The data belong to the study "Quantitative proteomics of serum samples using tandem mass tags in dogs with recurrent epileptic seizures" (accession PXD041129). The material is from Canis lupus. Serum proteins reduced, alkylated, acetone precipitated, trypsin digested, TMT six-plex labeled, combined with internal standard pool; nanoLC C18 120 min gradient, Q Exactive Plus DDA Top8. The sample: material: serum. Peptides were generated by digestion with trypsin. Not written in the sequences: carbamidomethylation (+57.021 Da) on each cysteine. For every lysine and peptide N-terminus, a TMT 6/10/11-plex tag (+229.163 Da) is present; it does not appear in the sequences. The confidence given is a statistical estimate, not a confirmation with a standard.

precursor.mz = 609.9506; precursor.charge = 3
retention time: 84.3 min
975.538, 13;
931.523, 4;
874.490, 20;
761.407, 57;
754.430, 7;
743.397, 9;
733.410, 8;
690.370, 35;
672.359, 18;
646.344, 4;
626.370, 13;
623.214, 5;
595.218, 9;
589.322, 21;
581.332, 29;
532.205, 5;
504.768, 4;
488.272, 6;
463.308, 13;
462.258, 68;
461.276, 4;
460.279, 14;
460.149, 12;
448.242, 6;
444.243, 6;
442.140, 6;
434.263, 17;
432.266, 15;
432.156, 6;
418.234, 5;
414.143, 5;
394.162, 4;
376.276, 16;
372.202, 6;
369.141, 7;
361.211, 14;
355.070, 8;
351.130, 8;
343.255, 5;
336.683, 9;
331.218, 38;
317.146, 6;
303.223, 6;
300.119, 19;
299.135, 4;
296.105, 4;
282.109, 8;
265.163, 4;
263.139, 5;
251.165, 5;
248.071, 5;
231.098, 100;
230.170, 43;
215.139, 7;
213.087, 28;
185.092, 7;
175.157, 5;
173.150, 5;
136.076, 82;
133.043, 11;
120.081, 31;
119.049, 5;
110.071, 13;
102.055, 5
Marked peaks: 102.055 [immonium E], 133.043 [immonium C(cam)], 136.076 [immonium Y], 213.087 [y2-18], 215.139 [internal-LT], 230.170 [whole tag], 231.098 [y2], 248.071 [internal-SC], 282.109 [internal-PDS-18], 300.119 [internal-PDS], 361.211 [b1], 394.162 [y3], 460.149 [internal-PDSC], 460.279 [b2], 589.322 [b3], 623.214 [y5-18], 672.359 [b4-18], 690.370 [b4], 733.410 [a5], 743.397 [b5-18], 761.407 [b5], 874.490 [b6], 975.538 [b7]
Likeliest peptide: MVETALTPDSCYPD, 0.99
Explained intensity: 55% | Backbone bonds with an ion: 9 of 13 | Taxon: Canis lupus | Precursor neutral mass: 1826.830 Da | Order not shown by the fragments: P8-C11, P13-D14